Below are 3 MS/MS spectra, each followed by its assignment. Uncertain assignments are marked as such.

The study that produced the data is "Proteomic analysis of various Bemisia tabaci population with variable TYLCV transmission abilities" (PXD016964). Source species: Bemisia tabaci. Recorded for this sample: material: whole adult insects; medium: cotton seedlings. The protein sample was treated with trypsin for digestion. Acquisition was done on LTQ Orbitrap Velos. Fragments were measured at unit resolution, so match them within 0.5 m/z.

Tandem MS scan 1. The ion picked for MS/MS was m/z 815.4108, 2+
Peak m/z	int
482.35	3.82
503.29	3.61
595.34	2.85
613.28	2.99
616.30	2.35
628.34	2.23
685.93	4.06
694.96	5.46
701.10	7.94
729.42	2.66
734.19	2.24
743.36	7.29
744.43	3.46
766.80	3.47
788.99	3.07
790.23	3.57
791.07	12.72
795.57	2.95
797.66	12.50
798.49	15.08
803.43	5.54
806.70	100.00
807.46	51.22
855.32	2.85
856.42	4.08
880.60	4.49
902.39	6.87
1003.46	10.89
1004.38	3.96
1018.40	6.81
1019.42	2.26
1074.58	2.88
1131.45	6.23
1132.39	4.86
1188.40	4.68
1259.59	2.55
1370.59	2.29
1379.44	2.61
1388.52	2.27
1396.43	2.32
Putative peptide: QLQELYNKYSESK (90%)
Cleavages seen: 5 of 12; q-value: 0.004
Identified fragments: 482.35 is b4-NH3+, 613.28 is y5+, 694.96 is y11++, 806.70 is prec-H2O++, 855.32 is y7+, 1018.40 is y8+, 1019.42 is y8+ iso1, 1131.45 is y9+, 1132.39 is y9+ iso1, 1370.59 is y11-H2O+

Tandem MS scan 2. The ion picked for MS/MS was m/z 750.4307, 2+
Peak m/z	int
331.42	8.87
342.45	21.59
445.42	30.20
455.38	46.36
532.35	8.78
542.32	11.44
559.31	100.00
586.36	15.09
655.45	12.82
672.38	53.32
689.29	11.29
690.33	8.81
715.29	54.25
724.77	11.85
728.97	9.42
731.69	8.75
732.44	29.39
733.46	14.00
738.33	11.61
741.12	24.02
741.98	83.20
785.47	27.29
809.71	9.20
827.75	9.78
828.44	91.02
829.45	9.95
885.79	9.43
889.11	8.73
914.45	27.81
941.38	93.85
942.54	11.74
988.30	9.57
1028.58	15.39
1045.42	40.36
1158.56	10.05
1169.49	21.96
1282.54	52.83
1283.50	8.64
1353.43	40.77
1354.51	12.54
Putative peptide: not identified

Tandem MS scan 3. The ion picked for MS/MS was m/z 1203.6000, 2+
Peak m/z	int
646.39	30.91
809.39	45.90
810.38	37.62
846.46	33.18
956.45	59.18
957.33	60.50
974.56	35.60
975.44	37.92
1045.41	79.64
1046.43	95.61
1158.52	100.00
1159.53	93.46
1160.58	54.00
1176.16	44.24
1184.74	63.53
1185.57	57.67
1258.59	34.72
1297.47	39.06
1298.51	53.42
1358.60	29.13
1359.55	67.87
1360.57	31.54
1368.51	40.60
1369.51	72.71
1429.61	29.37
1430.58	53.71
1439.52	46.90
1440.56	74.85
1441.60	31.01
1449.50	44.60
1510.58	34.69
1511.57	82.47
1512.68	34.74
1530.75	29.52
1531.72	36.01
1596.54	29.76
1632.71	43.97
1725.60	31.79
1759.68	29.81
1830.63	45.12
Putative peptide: unassigned